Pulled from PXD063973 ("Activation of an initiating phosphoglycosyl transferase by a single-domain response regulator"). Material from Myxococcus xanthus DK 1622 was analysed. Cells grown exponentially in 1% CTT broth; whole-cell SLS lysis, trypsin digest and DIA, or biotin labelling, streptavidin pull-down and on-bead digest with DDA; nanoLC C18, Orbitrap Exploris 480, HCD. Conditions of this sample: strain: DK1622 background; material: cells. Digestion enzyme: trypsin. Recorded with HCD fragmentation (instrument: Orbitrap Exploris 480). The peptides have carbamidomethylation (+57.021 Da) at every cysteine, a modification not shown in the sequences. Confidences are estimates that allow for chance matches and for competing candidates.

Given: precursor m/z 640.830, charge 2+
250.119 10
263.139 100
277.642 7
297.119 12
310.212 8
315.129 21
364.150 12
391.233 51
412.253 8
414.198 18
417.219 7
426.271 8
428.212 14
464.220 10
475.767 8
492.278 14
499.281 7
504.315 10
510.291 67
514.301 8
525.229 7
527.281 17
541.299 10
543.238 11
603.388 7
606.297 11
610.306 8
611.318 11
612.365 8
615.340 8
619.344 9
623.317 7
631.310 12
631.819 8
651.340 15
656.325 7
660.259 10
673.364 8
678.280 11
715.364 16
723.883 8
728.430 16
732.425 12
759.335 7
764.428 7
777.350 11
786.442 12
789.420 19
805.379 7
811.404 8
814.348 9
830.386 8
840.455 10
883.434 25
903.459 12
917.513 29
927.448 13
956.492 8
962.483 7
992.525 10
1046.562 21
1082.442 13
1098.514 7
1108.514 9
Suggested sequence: SFEGQEVIKPF
ID confidence: 99%
Mods: none
Formula: C60H89N13O18
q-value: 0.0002
Source protein: Probable ATP-binding protein YbiT (MXAN_4586, Q1D3L9)
Protein positions: 325-335
Protein's organism: Myxococcus xanthus
Neutral mass: 1279.645 Da
Order taken from the database: S1-F2, G4-Q5, P10-F11
Explained peaks: 263.139 y(2), 297.119 int. EGQ-H2O, 315.129 int. EGQ, 364.150 b(3), 391.233 y(3), 414.198 int. GQEV, 504.315 y(4), 603.388 y(5), 631.819 parent-H2O^2, 660.259 b(6)-H2O, 678.280 b(6), 732.425 y(6), 759.335 b(7)-H2O, 777.350 b(7), 917.513 y(8), 1046.562 y(9)